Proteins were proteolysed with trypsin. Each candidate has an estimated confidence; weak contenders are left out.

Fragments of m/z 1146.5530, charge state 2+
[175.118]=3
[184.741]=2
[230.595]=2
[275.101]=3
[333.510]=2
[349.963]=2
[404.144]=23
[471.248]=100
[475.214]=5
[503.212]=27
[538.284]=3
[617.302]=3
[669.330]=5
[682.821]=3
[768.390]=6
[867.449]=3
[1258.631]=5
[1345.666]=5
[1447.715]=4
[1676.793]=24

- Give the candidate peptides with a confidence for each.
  {"[-17.0265]-QYEVIETTSDIYVVMEYVK": "99%"}

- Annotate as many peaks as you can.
  275.101  b2
404.144  b3
475.214  a4
503.212  b4
538.284  y4
669.330  y5
768.390  y6
867.449  y7
1258.631  y10
1345.666  y11
1676.793  y14

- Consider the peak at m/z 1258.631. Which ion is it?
  The ion y10 accounts for m/z 1258.631: the last 10 residues (DIYVVMEYVK), charge 1+.

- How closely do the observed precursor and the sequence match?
  The expected m/z is 1146.5532, making the error -0.2 ppm.

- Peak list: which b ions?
  b2, b3 and b4.

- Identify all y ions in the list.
  y4, y5, y6, y7, y10, y11 and y14.